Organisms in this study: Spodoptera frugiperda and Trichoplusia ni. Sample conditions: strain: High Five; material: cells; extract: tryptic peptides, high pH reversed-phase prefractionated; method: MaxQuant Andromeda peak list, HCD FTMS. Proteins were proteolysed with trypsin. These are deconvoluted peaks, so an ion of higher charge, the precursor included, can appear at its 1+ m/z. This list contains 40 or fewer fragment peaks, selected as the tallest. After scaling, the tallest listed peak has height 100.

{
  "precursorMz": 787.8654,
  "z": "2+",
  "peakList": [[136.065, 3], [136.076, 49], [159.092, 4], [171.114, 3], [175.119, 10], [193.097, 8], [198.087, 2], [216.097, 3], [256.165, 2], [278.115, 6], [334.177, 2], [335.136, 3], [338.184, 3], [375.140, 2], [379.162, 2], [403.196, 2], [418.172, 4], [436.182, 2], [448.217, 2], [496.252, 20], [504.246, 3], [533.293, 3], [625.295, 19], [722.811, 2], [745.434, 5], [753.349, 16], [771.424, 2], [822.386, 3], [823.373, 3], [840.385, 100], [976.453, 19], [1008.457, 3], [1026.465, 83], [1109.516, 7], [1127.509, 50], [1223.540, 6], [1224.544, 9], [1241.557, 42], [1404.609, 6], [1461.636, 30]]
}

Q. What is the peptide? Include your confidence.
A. IGYNTWSQEGTYR
Conf.: 99%

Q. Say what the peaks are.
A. 136.076 (Y immonium), 159.092 (W immonium), 171.114 (b2+), 175.119 (y1+), 198.087 (internal-NT-H2O), 216.097 (internal-NT), 278.115 (internal-YN), 334.177 (b3+), 335.136 (internal-GYN), 338.184 (y2+), 379.162 (internal-YNT), 436.182 (internal-GYNT), 448.217 (b4+), 496.252 (y4+), 625.295 (y5+), 722.811 (y12-NH3++), 753.349 (y6+), 822.386 (b7+), 823.373 (y7-NH3+), 840.385 (y7+), 1008.457 (y8-H2O+), 1026.465 (y8+), 1109.516 (y9-H2O+), 1127.509 (y9+), 1223.540 (y10-H2O+), 1224.544 (y10-NH3+), 1241.557 (y10+), 1404.609 (y11+), 1461.636 (y12+)

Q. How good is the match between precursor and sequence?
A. The m/z calculates to 787.8653, so the error is +0.1 ppm.

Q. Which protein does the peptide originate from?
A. SFRICE_022983 (SFRICE_022983, A0A2H1WL29, Spodoptera frugiperda), residues 577 to 589; number of other genes with the same peptide: 2.